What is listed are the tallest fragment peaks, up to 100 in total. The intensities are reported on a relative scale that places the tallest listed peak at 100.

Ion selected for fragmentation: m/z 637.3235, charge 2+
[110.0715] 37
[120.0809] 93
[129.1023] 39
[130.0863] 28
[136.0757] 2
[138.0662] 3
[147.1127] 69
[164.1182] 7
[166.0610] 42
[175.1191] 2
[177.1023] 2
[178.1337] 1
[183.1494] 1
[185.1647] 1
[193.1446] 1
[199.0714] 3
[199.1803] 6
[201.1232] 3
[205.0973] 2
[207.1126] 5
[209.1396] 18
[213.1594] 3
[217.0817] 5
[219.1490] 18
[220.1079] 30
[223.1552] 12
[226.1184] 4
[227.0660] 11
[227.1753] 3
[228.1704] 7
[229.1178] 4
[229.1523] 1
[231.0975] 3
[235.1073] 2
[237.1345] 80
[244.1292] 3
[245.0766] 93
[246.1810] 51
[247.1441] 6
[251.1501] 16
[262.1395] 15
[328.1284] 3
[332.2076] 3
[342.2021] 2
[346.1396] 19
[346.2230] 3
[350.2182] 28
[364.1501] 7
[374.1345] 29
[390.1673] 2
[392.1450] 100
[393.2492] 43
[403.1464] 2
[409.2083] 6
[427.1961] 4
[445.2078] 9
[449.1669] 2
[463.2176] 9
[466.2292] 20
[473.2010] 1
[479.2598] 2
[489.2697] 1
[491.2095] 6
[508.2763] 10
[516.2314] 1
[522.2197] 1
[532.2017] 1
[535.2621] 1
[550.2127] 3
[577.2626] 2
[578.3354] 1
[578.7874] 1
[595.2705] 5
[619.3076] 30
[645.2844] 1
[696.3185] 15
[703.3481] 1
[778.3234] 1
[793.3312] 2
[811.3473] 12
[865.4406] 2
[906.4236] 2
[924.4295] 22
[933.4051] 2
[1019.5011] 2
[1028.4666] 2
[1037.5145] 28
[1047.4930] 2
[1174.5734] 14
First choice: VHLLDTEGFDK
Posterior probability: 99%
Molecular formula: C57H88N14O19 | Mass error: -2.0 ppm | Intensity explained: 51% | Backbone bonds with an ion: 10 of 10 | Precursor neutral mass: 1272.632 Da | Order not fixed by the main ion series: none
Matched peaks: {"immonium H": 110.0715, "immonium F": 120.0809, "y1-H2O": 129.1023, "y1-NH3": 130.0863, "y1": 147.1127, "internal GF-CO": 177.1023, "internal DT-H2O": 199.0714, "internal LL-CO": 199.1803, "internal LD-CO": 201.1232, "internal GF": 205.0973, "a2": 209.1396, "internal DT": 217.0817, "internal HL-CO": 223.1552, "internal LL": 227.1753, "internal LD": 229.1178, "internal TE": 231.0975, "b2": 237.1345, "y2-H2O": 244.1292, "internal HL": 251.1501, "y2": 262.1395, "b3-H2O": 332.2076, "internal LLD": 342.2021, "b3": 350.2182, "internal DTEG": 403.1464, "y3": 409.2083, "internal EGFD": 449.1669, "y4": 466.2292, "internal HLLD": 479.2598, "y5-H2O": 577.2626, "y10-H2O 2+": 578.7874, "y5": 595.2705, "y6": 696.3185, "y7-H2O": 793.3312, "y7": 811.3473, "b8": 865.4406, "y8-H2O": 906.4236, "y8": 924.4295, "y9-H2O": 1019.5011, "y9": 1037.5145, "y10": 1174.5734}

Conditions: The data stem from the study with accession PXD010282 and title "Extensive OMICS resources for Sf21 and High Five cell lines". The study covers Spodoptera frugiperda and Trichoplusia ni. The sample: strain: Sf21; material: cells; extract: tryptic peptides, high pH reversed-phase prefractionated; method: MaxQuant Andromeda peak list, HCD FTMS. The proteins had been digested by trypsin. Fragments with a clear isotope pattern were recalculated as singly charged ions.